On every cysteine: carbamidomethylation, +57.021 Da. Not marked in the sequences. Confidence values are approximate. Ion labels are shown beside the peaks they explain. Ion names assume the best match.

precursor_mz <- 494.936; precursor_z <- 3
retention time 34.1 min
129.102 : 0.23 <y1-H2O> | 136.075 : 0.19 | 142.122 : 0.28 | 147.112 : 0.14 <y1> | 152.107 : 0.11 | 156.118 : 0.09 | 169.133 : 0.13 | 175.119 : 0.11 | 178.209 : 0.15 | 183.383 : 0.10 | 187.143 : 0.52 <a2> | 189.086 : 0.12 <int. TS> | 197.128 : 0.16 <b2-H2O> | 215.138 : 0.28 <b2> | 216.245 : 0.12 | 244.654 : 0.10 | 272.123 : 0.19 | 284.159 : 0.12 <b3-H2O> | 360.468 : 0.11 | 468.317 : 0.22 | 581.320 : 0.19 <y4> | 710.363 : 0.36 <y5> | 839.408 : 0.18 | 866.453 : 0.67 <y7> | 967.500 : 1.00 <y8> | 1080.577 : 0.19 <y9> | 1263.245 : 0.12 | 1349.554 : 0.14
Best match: LTSTITGVEMFRK (99%)
PTMs: none; Chemical formula: C65H111N17O20S; Monoisotopic mass: 1481.7912 Da; Matched intensity: 63%; Backbone bonds with an ion: 7 of 12; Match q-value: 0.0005; Source protein: Elongation factor Tu (tuf, A5FIJ9); Position in protein: 253-265; Species: Flavobacterium johnsoniae; Neutral mass: 1481.786 Da; Stretches of unproven order: L1-T2, S3-T4, G7-V8, M10-R12

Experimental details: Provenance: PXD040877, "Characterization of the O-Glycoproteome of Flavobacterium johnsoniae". Sample: Flavobacterium johnsoniae UW101. Digestion protease: trypsin. The experiment used Orbitrap Fusion Lumos as its mass spectrometer.